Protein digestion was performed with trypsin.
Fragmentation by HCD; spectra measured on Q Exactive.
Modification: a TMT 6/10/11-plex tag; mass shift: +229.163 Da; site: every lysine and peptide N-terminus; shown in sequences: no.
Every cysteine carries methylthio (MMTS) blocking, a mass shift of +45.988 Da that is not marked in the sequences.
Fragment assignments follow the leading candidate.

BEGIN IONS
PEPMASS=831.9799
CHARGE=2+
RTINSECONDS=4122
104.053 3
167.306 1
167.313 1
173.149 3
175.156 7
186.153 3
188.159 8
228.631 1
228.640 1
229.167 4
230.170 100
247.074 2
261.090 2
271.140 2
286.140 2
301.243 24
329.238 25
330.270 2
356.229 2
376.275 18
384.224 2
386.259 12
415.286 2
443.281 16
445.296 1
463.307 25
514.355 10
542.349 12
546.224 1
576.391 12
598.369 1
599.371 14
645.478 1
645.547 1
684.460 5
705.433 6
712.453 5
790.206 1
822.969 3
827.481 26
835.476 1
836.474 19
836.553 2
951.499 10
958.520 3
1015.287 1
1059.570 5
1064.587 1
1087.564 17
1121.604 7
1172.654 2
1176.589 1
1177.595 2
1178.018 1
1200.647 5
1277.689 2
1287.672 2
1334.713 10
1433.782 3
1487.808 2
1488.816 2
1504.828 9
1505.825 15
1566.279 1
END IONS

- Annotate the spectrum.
  y1 +K = 376.275, y2 +S = 463.307, y3 +I = 576.391, y4 +E = 705.433, y5 +M = 836.474, y6 +D = 951.499, y7 +I = 1064.587, y8 +G = 1121.604, y10 +GV = 1277.689, y11 +G = 1334.713, b1 +V = 329.238, b2 +G = 386.259, b3 +G = 443.281, b4 +V = 542.349, b5 +G = 599.371, b6 +I = 712.453, b7 +D = 827.481, b8 +M = 958.520, b9 +E = 1087.564, b10 +I = 1200.647, b11 +S = 1287.672, y2-H2O = 445.296, a1 = 301.243, a3 = 415.286, a4 = 514.355, a6 = 684.460, a9 = 1059.570, a10 = 1172.654, precursor-H2O²⁺ = 822.969, int(DM) = 247.074, int(ME) = 261.090, int(GGVG) = 271.140, int(GID) = 286.140, M immonium = 104.053, tag ion = 230.170

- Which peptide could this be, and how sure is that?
  VGGVGIDMEISK
Reliability: secure